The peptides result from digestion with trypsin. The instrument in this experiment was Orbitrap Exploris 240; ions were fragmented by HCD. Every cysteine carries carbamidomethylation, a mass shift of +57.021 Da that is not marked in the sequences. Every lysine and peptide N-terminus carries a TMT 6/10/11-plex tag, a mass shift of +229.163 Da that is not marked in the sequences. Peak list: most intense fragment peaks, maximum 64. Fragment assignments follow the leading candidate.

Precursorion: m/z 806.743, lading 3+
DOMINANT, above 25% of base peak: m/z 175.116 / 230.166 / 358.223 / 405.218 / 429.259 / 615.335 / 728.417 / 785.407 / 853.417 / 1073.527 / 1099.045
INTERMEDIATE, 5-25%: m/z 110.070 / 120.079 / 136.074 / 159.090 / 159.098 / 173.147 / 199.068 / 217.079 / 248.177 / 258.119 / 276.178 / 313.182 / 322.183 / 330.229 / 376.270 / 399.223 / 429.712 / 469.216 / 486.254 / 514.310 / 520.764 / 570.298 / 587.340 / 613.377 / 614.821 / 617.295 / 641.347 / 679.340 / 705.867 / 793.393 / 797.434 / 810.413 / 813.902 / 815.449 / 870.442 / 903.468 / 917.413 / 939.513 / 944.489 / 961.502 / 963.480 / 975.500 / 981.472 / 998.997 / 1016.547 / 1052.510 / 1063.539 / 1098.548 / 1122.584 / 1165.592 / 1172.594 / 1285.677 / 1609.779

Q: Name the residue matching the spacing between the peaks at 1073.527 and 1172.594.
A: The gap amounts to 99.067; the matching residue is valine (V) at residue mass 99.068.

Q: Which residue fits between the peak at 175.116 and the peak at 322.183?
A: The match is phenylalanine (F): gap 147.067, residue mass 147.068.

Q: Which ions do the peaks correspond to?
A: 175.116 is y1, 322.183 is y2, 469.216 is y3, 358.223 is b1, 429.259 is b2, 615.335 is b3, 728.417 is b4, 815.449 is b5, 944.489 is b6, 1073.527 is b7, 1172.594 is b8, 1285.677 is b9, 975.500 is b15^2, 405.218 is y3-CH4SO, 617.295 is y5-CH4SO, 870.442 is y7-CH4SO, 917.413 is y7-NH3, 797.434 is b5-H2O, 330.229 is a1, 587.340 is a3, 785.407 is p-CH4SO^3, 313.182 is internal LAQ, 120.079 is immonium F, 159.090 is immonium W, 230.166 is cleaved tag

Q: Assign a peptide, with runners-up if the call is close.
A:
- QAWLSEEVLAQPRPDM(+15.99)FR 0.99